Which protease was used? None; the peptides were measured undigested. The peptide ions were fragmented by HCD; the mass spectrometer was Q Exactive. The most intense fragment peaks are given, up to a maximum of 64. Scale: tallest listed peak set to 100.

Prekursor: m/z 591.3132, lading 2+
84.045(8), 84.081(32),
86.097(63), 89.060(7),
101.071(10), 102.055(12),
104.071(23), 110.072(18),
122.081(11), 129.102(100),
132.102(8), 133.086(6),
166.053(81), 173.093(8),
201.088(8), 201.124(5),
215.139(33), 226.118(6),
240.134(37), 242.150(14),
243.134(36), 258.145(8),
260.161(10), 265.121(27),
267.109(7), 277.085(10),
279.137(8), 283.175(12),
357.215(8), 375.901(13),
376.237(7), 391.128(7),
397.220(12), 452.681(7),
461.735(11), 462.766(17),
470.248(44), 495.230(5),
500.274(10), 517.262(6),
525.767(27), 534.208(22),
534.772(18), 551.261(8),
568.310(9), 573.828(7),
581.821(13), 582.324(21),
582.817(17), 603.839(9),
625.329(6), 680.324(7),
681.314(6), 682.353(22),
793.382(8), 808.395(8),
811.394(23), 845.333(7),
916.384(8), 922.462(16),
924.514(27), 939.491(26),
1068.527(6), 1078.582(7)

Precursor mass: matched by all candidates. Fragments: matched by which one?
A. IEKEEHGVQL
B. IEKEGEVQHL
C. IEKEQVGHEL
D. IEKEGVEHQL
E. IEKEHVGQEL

Best fit: D
For the b and y ions, the match counts are 13 for A, 12 for B, 10 for C, 15 for D and 11 for E.

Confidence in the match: firm, 99%
Fragment ions: 84.045 imm. E-H2O | 84.081 imm. K-NH3 | 86.097 imm. L/I | 101.071 imm. Q | 102.055 imm. E | 110.072 imm. H | 132.102 y1 | 215.139 a2 | 242.150 y2-H2O | 243.134 b2 | 260.161 y2 | 397.220 y3 | 461.735 b8++ | 470.248 y8++ | 500.274 b4 | 525.767 b9++ | 534.772 y9++ | 625.329 y5 | 682.353 y6 | 793.382 y7-H2O | 811.394 y7 | 922.462 b8 | 939.491 y8 | 1068.527 y9